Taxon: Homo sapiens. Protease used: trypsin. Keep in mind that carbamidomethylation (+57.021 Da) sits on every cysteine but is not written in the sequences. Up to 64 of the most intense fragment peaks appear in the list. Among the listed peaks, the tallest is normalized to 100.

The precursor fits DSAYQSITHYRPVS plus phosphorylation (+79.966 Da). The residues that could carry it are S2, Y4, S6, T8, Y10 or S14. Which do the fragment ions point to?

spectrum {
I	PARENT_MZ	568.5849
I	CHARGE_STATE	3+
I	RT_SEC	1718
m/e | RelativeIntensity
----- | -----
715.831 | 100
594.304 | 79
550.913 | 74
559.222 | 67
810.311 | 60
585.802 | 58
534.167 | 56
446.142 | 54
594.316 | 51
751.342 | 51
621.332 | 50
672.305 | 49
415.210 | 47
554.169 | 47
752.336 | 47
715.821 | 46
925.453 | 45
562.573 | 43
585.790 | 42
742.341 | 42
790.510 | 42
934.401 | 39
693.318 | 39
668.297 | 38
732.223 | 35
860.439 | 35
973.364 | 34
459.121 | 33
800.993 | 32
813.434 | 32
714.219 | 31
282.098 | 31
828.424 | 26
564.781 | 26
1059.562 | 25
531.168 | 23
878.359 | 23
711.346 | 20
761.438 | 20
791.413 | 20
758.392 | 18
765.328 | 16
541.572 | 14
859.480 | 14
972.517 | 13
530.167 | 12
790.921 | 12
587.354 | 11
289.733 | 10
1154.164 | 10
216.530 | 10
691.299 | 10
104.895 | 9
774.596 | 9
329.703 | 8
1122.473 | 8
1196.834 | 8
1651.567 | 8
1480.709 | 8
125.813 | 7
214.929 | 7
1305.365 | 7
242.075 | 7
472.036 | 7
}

Y4 is the site: DSAY(ph)QSITHYRPVS. There is a fit between y11++ at 715.831 and y12++ at 751.342 and Y4, and none between y11++ at 715.831 and y12++ at 751.342 and S2. The ion evidence from y10++ at 594.316 and y9 at 1059.562 matches a modified Y4 and not a modification on S6. ion(s): y10++ at 594.316, b6 at 732.223 and y9 at 1059.562 | fits: Y4 | does not fit: T8.

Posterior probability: 99%
Matched peaks:
y11++	715.83
y10-NH3++	585.80
y10++	594.32
y12++	751.34
y5	621.33
p-H2O+++	562.57
y12-H2O++	742.34
b6	732.22
b6-H2O	714.22
y9	1059.56
y6	758.39
y8	972.52
int SAY(ph)Q	530.17